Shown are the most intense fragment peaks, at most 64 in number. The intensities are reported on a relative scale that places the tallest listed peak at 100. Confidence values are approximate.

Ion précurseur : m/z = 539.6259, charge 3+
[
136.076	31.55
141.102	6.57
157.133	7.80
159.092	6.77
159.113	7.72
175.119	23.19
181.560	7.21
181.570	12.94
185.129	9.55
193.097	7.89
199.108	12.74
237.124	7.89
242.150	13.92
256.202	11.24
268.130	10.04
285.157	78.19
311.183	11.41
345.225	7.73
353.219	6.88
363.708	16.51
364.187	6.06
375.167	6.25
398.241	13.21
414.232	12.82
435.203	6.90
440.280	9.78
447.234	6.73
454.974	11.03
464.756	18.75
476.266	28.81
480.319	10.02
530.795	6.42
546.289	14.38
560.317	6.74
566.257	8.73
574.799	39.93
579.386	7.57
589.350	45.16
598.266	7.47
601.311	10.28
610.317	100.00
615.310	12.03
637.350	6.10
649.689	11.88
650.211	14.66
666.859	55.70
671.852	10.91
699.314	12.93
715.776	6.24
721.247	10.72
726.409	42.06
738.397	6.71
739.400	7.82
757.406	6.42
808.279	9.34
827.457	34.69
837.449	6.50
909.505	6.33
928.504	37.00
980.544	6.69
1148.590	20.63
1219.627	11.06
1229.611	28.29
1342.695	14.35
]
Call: NK(ac)IAGYTTHLMK(ac)R (90%)
Modifications: acetylation on K2 and acetylation on K12; Formula: C71H117N21O20S; Cleavages seen: 11 of 12; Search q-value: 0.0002; Neutral mass: 1615.856 Da; Order taken from the database: N1-K2
Ion assignments:
[
136.076	31.55 (immonium Y)
141.102	6.57 (?)
157.133	7.80 (int(IA-28))
159.092	6.77 (?)
159.113	7.72 (?)
175.119	23.19 (y1)
181.560	7.21 (?)
181.570	12.94 (?)
185.129	9.55 (int(IA))
193.097	7.89 (?)
199.108	12.74 (?)
237.124	7.89 (?)
242.150	13.92 (int(IAG))
256.202	11.24 (?)
268.130	10.04 (b2-17)
285.157	78.19 (b2)
311.183	11.41 (?)
345.225	7.73 (y2)
353.219	6.88 (?)
363.708	16.51 (y5^2)
364.187	6.06 (?)
375.167	6.25 (?)
398.241	13.21 (b3)
414.232	12.82 (y6^2)
435.203	6.90 (?)
440.280	9.78 (?)
447.234	6.73 (?)
454.974	11.03 (?)
464.756	18.75 (y7^2)
476.266	28.81 (y3)
480.319	10.02 (?)
530.795	6.42 (?)
546.289	14.38 (y8^2)
560.317	6.74 (?)
566.257	8.73 (?)
574.799	39.93 (y9^2)
579.386	7.57 (?)
589.350	45.16 (y4)
598.266	7.47 (?)
601.311	10.28 (y10-18^2)
610.317	100.00 (y10^2)
615.310	12.03 (?)
637.350	6.10 (?)
649.689	11.88 (?)
650.211	14.66 (?)
666.859	55.70 (y11^2)
671.852	10.91 (?)
699.314	12.93 (?)
715.776	6.24 (?)
721.247	10.72 (?)
726.409	42.06 (y5)
738.397	6.71 (?)
739.400	7.82 (?)
757.406	6.42 (?)
808.279	9.34 (?)
827.457	34.69 (y6)
837.449	6.50 (?)
909.505	6.33 (?)
928.504	37.00 (y7)
980.544	6.69 (?)
1148.590	20.63 (y9)
1219.627	11.06 (y10)
1229.611	28.29 (?)
1342.695	14.35 (?)
]

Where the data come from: Species: Saccharomyces cerevisiae. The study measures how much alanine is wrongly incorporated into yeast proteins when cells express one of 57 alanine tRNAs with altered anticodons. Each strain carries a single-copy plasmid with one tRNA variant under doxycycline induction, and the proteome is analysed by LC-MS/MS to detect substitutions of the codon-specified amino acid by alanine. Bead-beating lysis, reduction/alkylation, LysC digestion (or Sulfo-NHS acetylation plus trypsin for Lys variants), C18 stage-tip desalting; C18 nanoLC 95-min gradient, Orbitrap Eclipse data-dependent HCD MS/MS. Recorded for this sample: material: cells; medium: medium lacking leucine and uracil. Digested with trypsin. Instrument and fragmentation method: Orbitrap Eclipse, HCD.